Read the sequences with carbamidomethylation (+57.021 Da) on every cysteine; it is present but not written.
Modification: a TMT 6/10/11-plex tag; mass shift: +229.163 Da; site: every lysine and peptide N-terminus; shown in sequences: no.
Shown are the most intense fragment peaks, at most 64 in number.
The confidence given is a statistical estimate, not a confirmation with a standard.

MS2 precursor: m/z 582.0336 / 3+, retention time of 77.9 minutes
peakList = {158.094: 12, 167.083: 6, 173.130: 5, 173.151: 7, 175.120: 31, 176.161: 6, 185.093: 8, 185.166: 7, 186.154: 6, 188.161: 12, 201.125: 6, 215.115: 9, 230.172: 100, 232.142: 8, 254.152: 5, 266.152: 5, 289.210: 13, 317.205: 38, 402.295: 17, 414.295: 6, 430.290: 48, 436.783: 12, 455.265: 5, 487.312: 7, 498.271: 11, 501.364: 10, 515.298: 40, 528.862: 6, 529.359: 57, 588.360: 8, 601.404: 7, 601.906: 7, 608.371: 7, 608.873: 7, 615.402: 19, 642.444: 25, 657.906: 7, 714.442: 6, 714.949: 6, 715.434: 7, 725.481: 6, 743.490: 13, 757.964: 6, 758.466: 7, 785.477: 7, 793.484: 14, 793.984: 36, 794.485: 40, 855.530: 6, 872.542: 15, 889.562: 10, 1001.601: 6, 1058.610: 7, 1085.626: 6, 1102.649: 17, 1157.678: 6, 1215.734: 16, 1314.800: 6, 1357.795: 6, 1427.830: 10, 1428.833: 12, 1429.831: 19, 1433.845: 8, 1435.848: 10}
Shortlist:
1. SLVLTEKPSVGR, 0.99
Mods: only the fixed ones; Theoretical neutral mass: 1743.0660 Da; Error: +7.4 ppm; Explained intensity: 67%; Cleavages seen: 9 of 11; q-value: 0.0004; Protein match: DNA topoisomerase 3 (topB, B8FZ29); Location: 4-15; Observed mass: 1743.079 Da
Peak annotations: {"y1-NH3": 158.094, "internal-PS-H2O": 167.083, "y1": 175.120, "internal-PS": 185.093, "y2-NH3": 215.115, "cleaved tag": 230.172, "y2": 232.142, "a1": 289.210, "b1": 317.205, "a2": 402.295, "b2": 430.290, "y6++": 436.783, "internal-EK": 487.312, "y5-NH3": 498.271, "a3": 501.364, "y5": 515.298, "b3": 529.359, "internal-TEK": 588.360, "y9++": 608.371, "y9++ isotope": 608.873, "b7++": 615.402, "b4": 642.444, "y10++": 657.906, "y11++": 714.442, "y11++ isotope": 714.949, "b5-H2O": 725.481, "b5": 743.490, "y6-NH3": 855.530, "b6": 872.542, "y7": 1001.601, "y8-NH3": 1085.626, "y8": 1102.649, "y9": 1215.734, "y10": 1314.800}

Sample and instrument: The sample is from Desulfitobacterium hafniense DCB-2. Sample details: strain: DCB-2; material: cells; extract: OFF-Gel peptide fraction; fraction: 12. Proteolysis was carried out with trypsin. For these measurements the instrument was Orbitrap Fusion Lumos and fragmentation was done by HCD.